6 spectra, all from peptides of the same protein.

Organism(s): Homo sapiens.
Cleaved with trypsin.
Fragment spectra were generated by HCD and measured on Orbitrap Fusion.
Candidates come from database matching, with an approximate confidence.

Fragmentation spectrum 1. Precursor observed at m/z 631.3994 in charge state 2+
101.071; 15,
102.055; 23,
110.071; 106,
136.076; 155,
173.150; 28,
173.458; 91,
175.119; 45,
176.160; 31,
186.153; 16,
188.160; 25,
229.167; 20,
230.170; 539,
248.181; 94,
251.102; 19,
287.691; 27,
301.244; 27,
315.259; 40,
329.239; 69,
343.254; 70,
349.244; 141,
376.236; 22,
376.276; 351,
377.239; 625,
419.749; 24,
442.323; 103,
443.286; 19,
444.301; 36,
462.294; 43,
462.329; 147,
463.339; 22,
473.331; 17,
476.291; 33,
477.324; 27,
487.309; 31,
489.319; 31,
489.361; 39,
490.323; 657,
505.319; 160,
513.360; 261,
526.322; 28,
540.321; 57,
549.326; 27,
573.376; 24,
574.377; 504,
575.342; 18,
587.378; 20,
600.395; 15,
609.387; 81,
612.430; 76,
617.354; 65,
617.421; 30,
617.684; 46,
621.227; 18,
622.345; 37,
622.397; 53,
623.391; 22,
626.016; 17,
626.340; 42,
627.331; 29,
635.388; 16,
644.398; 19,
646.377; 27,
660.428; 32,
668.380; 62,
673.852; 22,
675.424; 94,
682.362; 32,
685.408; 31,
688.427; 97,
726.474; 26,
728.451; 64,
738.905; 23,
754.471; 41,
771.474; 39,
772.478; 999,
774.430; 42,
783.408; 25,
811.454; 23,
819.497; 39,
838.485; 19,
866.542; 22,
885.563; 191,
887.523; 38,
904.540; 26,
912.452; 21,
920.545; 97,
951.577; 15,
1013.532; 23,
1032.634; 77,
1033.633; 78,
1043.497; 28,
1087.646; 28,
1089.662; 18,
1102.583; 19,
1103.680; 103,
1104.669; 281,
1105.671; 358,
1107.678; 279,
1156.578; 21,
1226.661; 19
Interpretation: (+229.16)-FLPTPTK(+229.16)
Match probability: 0.99
Other contenders: none
Peak identities:
772.478	y5
490.323	b2
377.239	b1
230.170	intact tag
574.377	y3
376.276	y1
885.563	y6
462.329	a2
349.244	a1
688.427	b4
675.424	y4
622.397	p-H2O^2+
754.471	y5-H2O
660.428	a4
477.324	y2
587.378	b3
443.286	y6^2+

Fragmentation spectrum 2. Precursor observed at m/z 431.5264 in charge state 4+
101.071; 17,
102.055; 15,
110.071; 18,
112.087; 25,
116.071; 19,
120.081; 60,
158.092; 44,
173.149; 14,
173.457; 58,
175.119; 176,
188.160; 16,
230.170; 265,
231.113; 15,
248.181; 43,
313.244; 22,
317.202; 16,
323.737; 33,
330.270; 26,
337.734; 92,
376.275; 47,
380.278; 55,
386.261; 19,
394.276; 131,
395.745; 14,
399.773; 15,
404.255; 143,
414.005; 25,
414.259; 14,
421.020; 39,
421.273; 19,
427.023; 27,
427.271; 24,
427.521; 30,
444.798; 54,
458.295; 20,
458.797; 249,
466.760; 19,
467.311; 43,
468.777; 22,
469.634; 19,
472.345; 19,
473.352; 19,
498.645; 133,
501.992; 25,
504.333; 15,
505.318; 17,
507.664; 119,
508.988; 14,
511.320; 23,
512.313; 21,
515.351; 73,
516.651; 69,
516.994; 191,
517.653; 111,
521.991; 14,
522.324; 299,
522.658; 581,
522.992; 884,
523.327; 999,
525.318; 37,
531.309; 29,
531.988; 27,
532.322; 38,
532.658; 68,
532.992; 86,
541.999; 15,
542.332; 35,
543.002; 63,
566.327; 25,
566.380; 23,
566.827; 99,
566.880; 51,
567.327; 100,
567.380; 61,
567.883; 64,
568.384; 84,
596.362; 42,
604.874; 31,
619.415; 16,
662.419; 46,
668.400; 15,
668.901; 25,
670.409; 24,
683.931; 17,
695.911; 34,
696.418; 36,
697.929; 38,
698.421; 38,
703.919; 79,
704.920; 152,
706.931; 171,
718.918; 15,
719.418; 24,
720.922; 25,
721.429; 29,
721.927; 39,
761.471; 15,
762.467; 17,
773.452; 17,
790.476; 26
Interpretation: (+229.16)-SK(+229.16)IEQFK(+229.16)R
Match probability: 0.99
Other contenders: none
Peak identities:
230.170	intact tag
458.797	b4^2+
516.994	b7^3+
175.119	y1
404.255	y4^2+
394.276	b3^2+
337.734	b2^2+
515.351	y2-NH3
120.081	imm. F
662.419	y3-NH3
158.092	y1-NH3
596.362	b6^2+
525.318	y6^2+
427.521	p-NH3^4+ iso1
427.023	p-H2O^4+
790.476	y4-NH3
112.087	imm. R-NH3
427.271	p-NH3^4+
468.777	y5^2+
469.634	y7^3+
101.071	imm. Q
317.202	b1
102.055	imm. E
395.745	y4-NH3^2+

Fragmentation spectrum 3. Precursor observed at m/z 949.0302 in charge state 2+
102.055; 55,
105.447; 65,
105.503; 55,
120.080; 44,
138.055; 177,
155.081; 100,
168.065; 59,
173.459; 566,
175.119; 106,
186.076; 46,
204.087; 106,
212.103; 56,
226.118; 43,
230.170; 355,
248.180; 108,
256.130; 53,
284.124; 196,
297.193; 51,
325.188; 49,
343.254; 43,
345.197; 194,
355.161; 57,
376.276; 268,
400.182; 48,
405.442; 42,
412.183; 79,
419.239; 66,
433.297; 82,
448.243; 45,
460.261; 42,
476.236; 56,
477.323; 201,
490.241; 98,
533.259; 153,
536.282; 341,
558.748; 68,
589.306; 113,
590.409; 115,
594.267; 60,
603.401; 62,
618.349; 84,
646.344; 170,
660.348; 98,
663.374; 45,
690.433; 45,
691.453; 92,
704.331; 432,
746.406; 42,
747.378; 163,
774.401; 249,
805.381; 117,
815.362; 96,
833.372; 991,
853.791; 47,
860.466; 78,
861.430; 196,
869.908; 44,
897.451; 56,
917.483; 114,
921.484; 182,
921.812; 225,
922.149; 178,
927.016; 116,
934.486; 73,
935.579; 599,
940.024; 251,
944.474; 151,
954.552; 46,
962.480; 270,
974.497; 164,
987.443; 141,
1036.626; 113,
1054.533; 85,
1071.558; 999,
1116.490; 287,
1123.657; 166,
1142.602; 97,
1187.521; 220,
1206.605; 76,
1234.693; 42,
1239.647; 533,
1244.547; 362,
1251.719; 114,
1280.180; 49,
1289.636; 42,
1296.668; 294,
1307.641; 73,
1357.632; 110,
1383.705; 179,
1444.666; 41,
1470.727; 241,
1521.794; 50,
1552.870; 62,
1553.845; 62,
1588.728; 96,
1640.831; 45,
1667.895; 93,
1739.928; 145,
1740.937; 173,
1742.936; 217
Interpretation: (+229.16)-DMGLQSTPFTLTK(+229.16)
Match probability: 0.99
Other contenders: none
Peak identities:
935.579	y6
230.170	intact tag
962.480	b7
376.276	y1
940.024	p-H2O^2+
774.401	b5
477.323	y2
861.430	b6
345.197	b1
646.344	b4
1123.657	y8
533.259	b3
944.474	b7-H2O
590.409	y3
1251.719	y9
1036.626	y7
691.453	y4
618.349	a4
1206.605	b9
934.486	a7
1307.641	b10
1552.870	y12
476.236	b2
1521.794	b12
448.243	a2
120.080	imm. F
1234.693	y9-NH3
1289.636	b10-H2O
746.406	a5

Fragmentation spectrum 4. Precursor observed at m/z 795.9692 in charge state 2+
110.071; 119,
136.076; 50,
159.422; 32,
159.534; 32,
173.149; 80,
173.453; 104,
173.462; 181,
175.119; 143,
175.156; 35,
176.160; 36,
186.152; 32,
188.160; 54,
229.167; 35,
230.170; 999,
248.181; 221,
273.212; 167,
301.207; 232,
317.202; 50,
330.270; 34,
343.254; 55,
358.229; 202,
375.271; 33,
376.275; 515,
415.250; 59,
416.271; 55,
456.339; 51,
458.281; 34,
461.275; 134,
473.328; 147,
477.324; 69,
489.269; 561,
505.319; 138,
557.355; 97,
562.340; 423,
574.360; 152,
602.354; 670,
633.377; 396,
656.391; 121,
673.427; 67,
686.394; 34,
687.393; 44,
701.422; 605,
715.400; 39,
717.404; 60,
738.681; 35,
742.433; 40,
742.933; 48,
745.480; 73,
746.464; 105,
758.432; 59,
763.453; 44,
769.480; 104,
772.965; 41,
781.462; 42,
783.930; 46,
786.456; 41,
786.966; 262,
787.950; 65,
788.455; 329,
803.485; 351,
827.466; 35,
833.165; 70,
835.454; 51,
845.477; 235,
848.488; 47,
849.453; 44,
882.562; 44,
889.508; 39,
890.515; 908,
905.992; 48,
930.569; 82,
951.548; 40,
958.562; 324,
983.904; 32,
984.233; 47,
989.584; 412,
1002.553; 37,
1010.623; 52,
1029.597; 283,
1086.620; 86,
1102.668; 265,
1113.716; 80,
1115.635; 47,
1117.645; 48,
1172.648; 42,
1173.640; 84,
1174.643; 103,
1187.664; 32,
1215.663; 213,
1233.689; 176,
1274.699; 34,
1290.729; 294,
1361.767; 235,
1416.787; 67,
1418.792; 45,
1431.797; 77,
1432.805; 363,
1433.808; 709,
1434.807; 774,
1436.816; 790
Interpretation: (+229.16)-AGMLVSGLAGEK(+229.16)
Match probability: 0.99
Other contenders: none
Peak identities:
230.170	intact tag
890.515	y7
602.354	b4
701.422	b5
489.269	b3
376.275	y1
562.340	y3
989.584	y8
633.377	y4
803.485	y6
788.455	b6
958.562	b8
1290.729	y11
1029.597	b9
1102.668	y9
786.966	p-H2O^2+
845.477	b7
301.207	b1
1215.663	b11
358.229	b2
273.212	a1
574.360	a4
505.319	y2
461.275	a3
746.464	y5
1086.620	b10
930.569	a8
673.427	a5
786.456	y6-NH3
827.466	b7-H2O
1187.664	a11

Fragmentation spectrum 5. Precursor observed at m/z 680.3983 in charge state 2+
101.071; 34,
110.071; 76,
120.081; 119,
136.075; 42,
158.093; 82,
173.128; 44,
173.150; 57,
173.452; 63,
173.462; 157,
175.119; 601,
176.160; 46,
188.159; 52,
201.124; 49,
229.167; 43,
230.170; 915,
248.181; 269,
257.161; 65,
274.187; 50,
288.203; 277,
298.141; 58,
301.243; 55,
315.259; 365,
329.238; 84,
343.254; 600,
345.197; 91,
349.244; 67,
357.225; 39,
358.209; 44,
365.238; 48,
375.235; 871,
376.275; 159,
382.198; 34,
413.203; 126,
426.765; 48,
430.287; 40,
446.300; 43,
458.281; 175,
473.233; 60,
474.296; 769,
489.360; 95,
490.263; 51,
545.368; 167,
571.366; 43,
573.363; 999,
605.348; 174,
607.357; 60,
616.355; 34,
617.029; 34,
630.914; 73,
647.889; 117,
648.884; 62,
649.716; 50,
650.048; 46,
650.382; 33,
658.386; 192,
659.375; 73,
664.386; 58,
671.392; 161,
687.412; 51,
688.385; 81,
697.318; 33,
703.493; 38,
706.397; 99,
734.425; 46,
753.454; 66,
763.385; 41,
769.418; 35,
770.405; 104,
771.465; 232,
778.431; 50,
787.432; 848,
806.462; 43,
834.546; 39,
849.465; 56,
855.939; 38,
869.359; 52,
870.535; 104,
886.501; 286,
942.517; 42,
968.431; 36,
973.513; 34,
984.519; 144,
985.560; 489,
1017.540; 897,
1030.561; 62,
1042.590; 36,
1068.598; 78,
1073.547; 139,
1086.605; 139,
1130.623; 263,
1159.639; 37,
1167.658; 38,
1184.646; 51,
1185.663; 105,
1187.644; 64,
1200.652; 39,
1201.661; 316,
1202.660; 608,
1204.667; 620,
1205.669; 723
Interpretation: (+229.16)-IMVPTVDTVR
Match probability: 0.99
Other contenders: none
Peak identities:
573.363	b3
230.170	intact tag
1017.540	y9
375.235	y3
787.432	y7
474.296	b2
175.119	y1
343.254	b1
985.560	b7
315.259	a1
886.501	y8
771.465	b5
545.368	a3
671.392	p-H2O^2+
1086.605	b8
413.203	PTVD internal
870.535	b6
770.405	y7-NH3
158.093	y1-NH3
1068.598	b8-H2O
753.454	b5-H2O
257.161	y2-NH3
473.233	y4-NH3
490.263	y4
274.187	y2
201.124	TV internal
358.209	y3-NH3
173.128	TV-CO internal
446.300	a2
357.225	y3-H2O
1167.658	b9-H2O
769.418	y7-H2O

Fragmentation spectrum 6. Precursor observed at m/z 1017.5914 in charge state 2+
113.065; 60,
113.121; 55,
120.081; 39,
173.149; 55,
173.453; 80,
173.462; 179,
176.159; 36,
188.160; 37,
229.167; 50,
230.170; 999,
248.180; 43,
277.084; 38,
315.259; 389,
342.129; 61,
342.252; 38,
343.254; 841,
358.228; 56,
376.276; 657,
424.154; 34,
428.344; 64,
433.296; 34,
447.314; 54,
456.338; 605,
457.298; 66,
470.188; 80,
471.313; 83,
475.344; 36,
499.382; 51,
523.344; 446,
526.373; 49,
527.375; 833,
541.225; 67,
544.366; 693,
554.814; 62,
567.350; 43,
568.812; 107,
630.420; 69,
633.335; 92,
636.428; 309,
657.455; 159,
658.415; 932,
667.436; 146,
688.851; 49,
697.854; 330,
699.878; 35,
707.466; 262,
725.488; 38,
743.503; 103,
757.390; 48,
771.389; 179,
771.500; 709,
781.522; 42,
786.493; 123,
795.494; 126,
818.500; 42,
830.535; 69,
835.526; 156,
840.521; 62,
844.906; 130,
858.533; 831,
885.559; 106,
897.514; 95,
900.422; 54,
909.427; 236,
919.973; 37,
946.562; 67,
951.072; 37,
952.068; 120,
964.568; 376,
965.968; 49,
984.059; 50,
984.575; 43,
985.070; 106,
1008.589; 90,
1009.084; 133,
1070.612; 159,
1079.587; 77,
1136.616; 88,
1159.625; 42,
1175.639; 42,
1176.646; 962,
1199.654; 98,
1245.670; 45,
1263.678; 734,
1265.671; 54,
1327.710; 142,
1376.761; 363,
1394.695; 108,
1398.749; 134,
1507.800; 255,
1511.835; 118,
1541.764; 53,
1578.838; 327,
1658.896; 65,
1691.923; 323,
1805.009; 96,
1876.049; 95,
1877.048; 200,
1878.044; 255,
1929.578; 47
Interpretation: (+229.16)-IIAMLSPDEQALFK(+229.16)
Match probability: 0.99
Other contenders: none
Peak identities:
230.170	intact tag
1176.646	y8
658.415	b4
343.254	b1
527.375	b3
858.533	b6
1263.678	y9
771.500	b5
376.276	y1
456.338	b2
523.344	y2
315.259	a1
964.568	y6
1376.761	y10
1578.838	y12
1691.923	y13
636.428	y3
707.466	y4
1507.800	y11
1070.612	b8
835.526	y5
1327.710	b10
1398.749	b11
1009.084	p-NH3^2+
1511.835	b12
743.503	a5
1199.654	b9
1008.589	p-H2O^2+
470.188	PDEQ internal
1079.587	y7
830.535	a6
630.420	a4
541.225	PDEQA internal
946.562	y6-H2O
1658.896	b13
428.344	a2
840.521	b6-H2O
342.129	PDE internal
499.382	a3
1245.670	y9-H2O
1159.625	y8-NH3
818.500	y5-NH3
120.081	imm. F

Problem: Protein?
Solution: Dynein axonemal heavy chain 2 (DNAH2, Q9P225).